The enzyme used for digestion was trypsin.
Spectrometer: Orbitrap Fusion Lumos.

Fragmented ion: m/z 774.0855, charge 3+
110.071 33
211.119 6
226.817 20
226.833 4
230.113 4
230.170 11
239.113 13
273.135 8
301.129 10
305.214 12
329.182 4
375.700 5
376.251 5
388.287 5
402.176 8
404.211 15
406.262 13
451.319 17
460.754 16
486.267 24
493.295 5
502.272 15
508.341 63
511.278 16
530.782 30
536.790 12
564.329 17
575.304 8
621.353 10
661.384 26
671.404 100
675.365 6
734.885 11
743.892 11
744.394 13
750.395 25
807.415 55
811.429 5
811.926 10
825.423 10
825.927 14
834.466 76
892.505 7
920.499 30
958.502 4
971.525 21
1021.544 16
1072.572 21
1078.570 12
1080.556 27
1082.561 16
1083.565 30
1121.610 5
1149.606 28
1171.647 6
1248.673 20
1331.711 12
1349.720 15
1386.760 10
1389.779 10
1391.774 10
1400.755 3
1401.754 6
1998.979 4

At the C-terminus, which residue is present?
Lysine, K.

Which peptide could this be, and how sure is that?
[TMTpro]-TSAGEGITGAVTHYYGK[TMTpro] [99%]

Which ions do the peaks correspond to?
110.07 = H immonium; 211.12 = int. TH-CO; 230.11 = int. TGA; 239.11 = int. TH; 273.14 = int. HY-CO; 301.13 = int. HY; 305.21 = tag ion; 329.18 = int. GITG; 402.18 = int. THY; 406.26 = b1+; 451.32 = y1+; 486.27 = y5++; 493.30 = b2+; 508.34 = y2+; 536.79 = y6++; 564.33 = b3+; 621.35 = b4+; 671.40 = y3+; 734.89 = b13-H2O++; 743.89 = b13++; 744.39 = b13++ isotope; 750.40 = b5+; 807.42 = b6+; 825.42 = b14++; 825.93 = b14++ isotope; 834.47 = y4+; 892.51 = a7+; 920.50 = b7+; 971.53 = y5+; 1021.54 = b8+; 1072.57 = y6+; 1078.57 = b9+; 1121.61 = a10+; 1149.61 = b10+; 1171.65 = y7+; 1248.67 = b11+; 1331.71 = b12-H2O+; 1349.72 = b12+; 1400.76 = y10+